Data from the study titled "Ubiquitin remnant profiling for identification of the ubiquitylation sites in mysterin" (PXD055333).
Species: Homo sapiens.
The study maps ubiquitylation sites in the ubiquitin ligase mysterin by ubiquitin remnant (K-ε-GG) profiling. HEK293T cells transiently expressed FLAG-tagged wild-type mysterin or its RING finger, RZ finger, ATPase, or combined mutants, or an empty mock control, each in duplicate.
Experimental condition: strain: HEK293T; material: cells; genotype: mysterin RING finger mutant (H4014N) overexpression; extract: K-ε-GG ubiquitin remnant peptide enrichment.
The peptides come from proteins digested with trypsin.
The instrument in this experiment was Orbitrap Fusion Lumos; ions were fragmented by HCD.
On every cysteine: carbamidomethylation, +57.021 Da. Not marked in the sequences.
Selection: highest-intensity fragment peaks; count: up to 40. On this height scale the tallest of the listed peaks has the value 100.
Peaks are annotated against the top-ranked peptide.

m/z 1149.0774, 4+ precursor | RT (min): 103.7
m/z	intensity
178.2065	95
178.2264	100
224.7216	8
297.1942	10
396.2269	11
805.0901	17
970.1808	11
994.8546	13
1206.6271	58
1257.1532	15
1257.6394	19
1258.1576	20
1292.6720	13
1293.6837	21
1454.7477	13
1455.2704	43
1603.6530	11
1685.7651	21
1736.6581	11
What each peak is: 396.2269 [internal-PGGIA], 970.1808 [y(27)^3], 1206.6271 [y(21)^2], 1257.1532 [y(22)^2], 1292.6720 [y(23)^2], 1454.7477 [y(27)^2], 1685.7651 [b(13)]
Best candidate: K[+114.0429]LLDQCENQELEAPGGIATPPVYGQLLALYLLHNDMNNAR (uncertain)